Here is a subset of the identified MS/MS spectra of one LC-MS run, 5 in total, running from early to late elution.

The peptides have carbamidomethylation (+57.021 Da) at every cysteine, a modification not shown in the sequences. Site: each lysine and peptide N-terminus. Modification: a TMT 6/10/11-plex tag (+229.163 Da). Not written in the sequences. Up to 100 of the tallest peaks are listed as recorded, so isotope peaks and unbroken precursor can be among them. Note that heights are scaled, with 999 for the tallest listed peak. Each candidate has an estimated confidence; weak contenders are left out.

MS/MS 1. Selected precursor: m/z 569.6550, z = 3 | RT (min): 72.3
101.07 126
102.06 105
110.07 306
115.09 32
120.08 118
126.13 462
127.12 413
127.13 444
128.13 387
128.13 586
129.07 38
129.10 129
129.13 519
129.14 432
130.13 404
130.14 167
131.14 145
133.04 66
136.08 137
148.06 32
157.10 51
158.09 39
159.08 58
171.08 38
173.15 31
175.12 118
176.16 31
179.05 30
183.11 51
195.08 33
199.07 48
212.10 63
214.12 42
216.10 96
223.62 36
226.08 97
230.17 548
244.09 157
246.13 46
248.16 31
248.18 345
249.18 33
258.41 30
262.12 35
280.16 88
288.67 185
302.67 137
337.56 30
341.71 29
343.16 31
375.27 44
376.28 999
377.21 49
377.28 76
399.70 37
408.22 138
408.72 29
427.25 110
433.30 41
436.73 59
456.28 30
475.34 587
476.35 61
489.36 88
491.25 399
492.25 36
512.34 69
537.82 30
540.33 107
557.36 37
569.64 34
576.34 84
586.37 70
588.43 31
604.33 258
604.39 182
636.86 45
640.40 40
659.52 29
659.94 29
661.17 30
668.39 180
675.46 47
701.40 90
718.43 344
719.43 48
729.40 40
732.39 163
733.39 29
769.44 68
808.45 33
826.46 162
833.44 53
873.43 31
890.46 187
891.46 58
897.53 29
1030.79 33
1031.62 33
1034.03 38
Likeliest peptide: M(+15.99)NLQTGVNEVK (very high)
Elemental formula: C67[13C]8H129N17[15N]2O23S; Intensity explained: 70%; Cleavages seen: 10 of 10
Explained peaks:
immonium Q	101.07
immonium E	102.06
reporter ion	126.13
reporter ion	127.12
reporter ion	127.13
reporter ion	128.13
reporter ion	128.13
reporter ion	129.13
reporter ion	129.14
reporter ion	130.13
reporter ion	130.14
reporter ion	131.14
tag ion	230.17
internal VNE	343.16
y1	376.28
b1	377.21
y1 iso1	377.28
b2-CH4SO	427.25
y2	475.34
y2 iso1	476.35
b2	491.25
b2 iso1	492.25
b3-CH4SO	540.33
a3	576.34
y3-H2O	586.37
b3	604.33
y3	604.39
b4-CH4SO	668.39
y4-NH3	701.40
y4	718.43
y4 iso1	719.43
b4	732.39
b4 iso1	733.39
b5-CH4SO	769.44
b6-CH4SO	826.46
b5	833.44
b6-NH3	873.43
b6	890.46
b6 iso1	891.46

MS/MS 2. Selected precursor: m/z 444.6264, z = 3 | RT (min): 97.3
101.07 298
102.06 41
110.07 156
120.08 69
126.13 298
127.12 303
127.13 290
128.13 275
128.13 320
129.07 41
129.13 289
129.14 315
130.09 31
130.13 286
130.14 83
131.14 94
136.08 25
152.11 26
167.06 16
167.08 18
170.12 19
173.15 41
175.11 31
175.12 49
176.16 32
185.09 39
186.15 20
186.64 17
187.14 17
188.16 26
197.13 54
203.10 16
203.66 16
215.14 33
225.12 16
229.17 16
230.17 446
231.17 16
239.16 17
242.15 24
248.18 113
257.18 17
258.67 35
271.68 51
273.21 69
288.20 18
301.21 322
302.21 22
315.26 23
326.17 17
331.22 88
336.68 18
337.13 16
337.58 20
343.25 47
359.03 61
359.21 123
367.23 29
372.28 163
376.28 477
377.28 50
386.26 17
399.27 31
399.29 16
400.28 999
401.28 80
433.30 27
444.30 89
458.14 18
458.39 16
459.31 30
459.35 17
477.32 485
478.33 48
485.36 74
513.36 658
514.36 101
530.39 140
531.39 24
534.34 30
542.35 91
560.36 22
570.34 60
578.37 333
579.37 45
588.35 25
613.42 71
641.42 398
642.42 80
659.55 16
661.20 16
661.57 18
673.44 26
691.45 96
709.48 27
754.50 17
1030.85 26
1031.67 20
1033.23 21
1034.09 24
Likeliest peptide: AVIQLTTK (very high)
Elemental formula: C55[13C]8H112N12[15N]2O16; Intensity explained: 80%; Cleavages seen: 7 of 7
Explained peaks:
immonium Q	101.07
reporter ion	126.13
reporter ion	127.12
reporter ion	127.13
reporter ion	128.13
reporter ion	128.13
reporter ion	129.13
reporter ion	129.14
reporter ion	130.13
reporter ion	130.14
reporter ion	131.14
internal TT-CO	175.11
internal TT-H2O	185.09
internal LT-CO	187.14
internal LT-H2O	197.13
internal TT	203.10
internal LT	215.14
tag ion	230.17
tag ion iso1	231.17
y2^2	239.16
internal IQ	242.15
a1	273.21
b1	301.21
b1 iso1	302.21
a2	372.28
y1	376.28
y1 iso1	377.28
b2	400.28
b2 iso1	401.28
y2-H2O	459.31
y2	477.32
y2 iso1	478.33
a3	485.36
b3	513.36
b3 iso1	514.36
y3-H2O	560.36
y3	578.37
y3 iso1	579.37
a4	613.42
b4	641.42
b4 iso1	642.42
y4-H2O	673.44
y4	691.45
b5	754.50
y7	1031.67

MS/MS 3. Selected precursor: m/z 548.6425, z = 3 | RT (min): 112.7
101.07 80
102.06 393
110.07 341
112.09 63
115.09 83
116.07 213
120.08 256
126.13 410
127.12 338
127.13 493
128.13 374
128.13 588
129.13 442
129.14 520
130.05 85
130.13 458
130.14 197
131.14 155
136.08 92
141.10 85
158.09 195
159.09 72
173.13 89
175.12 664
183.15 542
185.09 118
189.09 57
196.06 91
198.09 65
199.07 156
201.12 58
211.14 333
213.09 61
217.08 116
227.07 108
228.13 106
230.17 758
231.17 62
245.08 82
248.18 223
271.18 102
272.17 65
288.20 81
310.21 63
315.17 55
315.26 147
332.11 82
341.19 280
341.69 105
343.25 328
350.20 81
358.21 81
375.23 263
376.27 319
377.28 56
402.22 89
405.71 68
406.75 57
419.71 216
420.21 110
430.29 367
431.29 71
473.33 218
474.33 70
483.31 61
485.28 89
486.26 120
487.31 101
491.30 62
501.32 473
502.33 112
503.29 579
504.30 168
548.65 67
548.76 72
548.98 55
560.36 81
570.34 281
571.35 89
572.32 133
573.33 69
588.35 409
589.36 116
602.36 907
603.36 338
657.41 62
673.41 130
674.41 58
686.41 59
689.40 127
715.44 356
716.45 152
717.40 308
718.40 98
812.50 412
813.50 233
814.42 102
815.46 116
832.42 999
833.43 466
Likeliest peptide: LSASEDPLVQSLR (very high)
Elemental formula: C68[13C]4H123N18[15N]O24; Intensity explained: 82%; Cleavages seen: 12 of 12
Explained peaks:
immonium Q	101.07
immonium E	102.06
immonium R-NH3	112.09
reporter ion	126.13
reporter ion	127.12
reporter ion	127.13
reporter ion	128.13
reporter ion	128.13
reporter ion	129.13
reporter ion	129.14
reporter ion	130.13
reporter ion	130.14
reporter ion	131.14
y1-NH3	158.09
internal SL-CO	173.13
y1	175.12
internal PL-CO	183.15
internal DP-CO	185.09
internal SE-CO	189.09
internal SE-H2O	199.07
internal SL	201.12
internal PL	211.14
internal DP	213.09
internal SE	217.08
internal ED-H2O	227.07
internal VQ	228.13
tag ion	230.17
tag ion iso1	231.17
internal ED	245.08
y2-NH3	271.18
y2	288.20
internal PLV	310.21
internal VQS	315.17
a1	315.26
internal SED	332.11
b1	343.25
y3-NH3	358.21
y3	375.23
y7^2	406.75
b2	430.29
b2 iso1	431.29
a3	473.33
a3 iso1	474.33
b3-H2O	483.31
y4-H2O	485.28
y4-NH3	486.26
b3	501.32
b3 iso1	502.33
y4	503.29
y4 iso1	504.30
parent^3	548.65
parent^3 iso1	548.98
a4	560.36
b4-H2O	570.34
b4-H2O iso1	571.35
b4	588.35
b4 iso1	589.36
y5	602.36
y5 iso1	603.36
a5	689.40
y6	715.44
y6 iso1	716.45
b5	717.40
b5 iso1	718.40
y7	812.50
y7 iso1	813.50
b6-H2O	814.42
b6	832.42
b6 iso1	833.43

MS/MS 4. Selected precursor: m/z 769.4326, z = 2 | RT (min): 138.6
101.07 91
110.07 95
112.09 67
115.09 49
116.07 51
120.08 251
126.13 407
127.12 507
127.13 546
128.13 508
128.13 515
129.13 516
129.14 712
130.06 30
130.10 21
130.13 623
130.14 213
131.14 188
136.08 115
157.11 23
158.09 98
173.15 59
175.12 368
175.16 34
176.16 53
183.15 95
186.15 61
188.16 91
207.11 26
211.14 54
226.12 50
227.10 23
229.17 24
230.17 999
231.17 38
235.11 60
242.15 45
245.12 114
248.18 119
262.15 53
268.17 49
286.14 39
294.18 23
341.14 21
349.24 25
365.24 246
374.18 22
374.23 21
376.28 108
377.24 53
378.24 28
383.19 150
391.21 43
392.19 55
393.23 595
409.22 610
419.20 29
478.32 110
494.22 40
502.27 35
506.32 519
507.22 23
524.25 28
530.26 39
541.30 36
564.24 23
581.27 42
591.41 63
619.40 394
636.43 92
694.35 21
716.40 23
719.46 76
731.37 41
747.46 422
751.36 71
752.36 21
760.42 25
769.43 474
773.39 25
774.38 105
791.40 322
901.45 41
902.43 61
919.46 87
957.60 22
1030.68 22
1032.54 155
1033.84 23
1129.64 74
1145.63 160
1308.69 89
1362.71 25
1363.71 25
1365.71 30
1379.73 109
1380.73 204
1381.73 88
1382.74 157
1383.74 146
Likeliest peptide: YLLQPLGDFSR (very high)
Elemental formula: C69[13C]4H113N16[15N]O19; Intensity explained: 84%; Cleavages seen: 10 of 10
Explained peaks:
immonium Q	101.07
immonium R-NH3	112.09
immonium F	120.08
reporter ion	126.13
reporter ion	127.12
reporter ion	127.13
reporter ion	128.13
reporter ion	128.13
reporter ion	129.13
reporter ion	129.14
reporter ion	130.13
reporter ion	130.14
reporter ion	131.14
immonium Y	136.08
y1-H2O	157.11
y1-NH3	158.09
y1	175.12
internal PL-CO	183.15
internal FS-CO	207.11
internal PL	211.14
internal QP	226.12
tag ion	230.17
tag ion iso1	231.17
internal FS	235.11
internal LQ	242.15
y2-NH3	245.12
y2	262.15
internal PLG	268.17
internal LGD	286.14
a1	365.24
internal PLGD	383.19
y3-H2O	391.21
y3-NH3	392.19
b1	393.23
y3	409.22
a2	478.32
b2	506.32
y4-NH3	507.22
y4	524.25
internal PLGDF	530.26
y5-NH3	564.24
y5	581.27
a3	591.41
b3	619.40
y6	694.35
a4	719.46
b4	747.46
parent-H2O^2	760.42
parent^2	769.43
y7-H2O	773.39
y7-NH3	774.38
y7	791.40
y8-H2O	901.45
y8-NH3	902.43
y8	919.46
b6	957.60
y9	1032.54
b8	1129.64
y10	1145.63

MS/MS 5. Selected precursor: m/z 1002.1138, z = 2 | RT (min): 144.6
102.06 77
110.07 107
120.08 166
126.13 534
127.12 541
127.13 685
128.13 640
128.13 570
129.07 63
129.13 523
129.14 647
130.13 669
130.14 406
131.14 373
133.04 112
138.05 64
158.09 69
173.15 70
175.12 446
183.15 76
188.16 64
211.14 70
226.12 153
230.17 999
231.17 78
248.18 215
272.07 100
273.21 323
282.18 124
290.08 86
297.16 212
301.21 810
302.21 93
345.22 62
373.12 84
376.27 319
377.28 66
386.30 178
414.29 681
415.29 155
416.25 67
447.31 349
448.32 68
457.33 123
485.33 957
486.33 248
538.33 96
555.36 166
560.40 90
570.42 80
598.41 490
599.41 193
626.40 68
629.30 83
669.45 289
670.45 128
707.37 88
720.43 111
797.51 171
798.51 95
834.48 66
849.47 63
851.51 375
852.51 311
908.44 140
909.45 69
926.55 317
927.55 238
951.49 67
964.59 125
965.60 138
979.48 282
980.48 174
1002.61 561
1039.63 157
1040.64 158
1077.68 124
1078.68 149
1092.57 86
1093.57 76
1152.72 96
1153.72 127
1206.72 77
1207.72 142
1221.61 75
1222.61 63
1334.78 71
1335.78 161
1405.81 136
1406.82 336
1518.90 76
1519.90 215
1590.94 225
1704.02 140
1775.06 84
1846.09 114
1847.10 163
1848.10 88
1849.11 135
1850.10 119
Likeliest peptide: ALALAQEILPQAPIAVR (very high)
Elemental formula: C89[13C]4H160N23[15N]O24; Intensity explained: 73%; Cleavages seen: 13 of 16
Explained peaks:
immonium E	102.06
reporter ion	126.13
reporter ion	127.12
reporter ion	127.13
reporter ion	128.13
reporter ion	128.13
reporter ion	129.13
reporter ion	129.14
reporter ion	130.13
reporter ion	130.14
reporter ion	131.14
y1-NH3	158.09
y1	175.12
internal LP-CO	183.15
internal LP	211.14
internal PQ	226.12
tag ion	230.17
tag ion iso1	231.17
a1	273.21
internal API	282.18
internal PQA	297.16
b1	301.21
b1 iso1	302.21
y3	345.22
a2	386.30
b2	414.29
b2 iso1	415.29
a3	457.33
b3	485.33
b3 iso1	486.33
y5-NH3	538.33
y5	555.36
a4	570.42
b4	598.41
b4 iso1	599.41
y6	626.40
b5	669.45
b5 iso1	670.45
b6	797.51
b6 iso1	798.51
y8-NH3	834.48
y8	851.51
y8 iso1	852.51
b7	926.55
b7 iso1	927.55
y9	964.59
y9 iso1	965.60
b8	1039.63
b8 iso1	1040.64
y10	1077.68
y10 iso1	1078.68
b9	1152.72
b9 iso1	1153.72
y11	1206.72
y12	1334.78
y13	1405.81
y14	1518.90

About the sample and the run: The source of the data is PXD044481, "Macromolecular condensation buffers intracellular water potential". Derived from Mus musculus. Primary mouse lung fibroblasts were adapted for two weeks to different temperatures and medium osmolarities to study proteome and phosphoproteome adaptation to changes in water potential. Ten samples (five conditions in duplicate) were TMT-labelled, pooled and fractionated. Sample conditions: material: primary lung fibroblasts; tmt channels: control, hypoosmotic, hyperosmotic, low temperature, high temperature (duplicates) mixed in one run. Proteins were proteolysed with trypsin. Instrument: Q Exactive, HCD.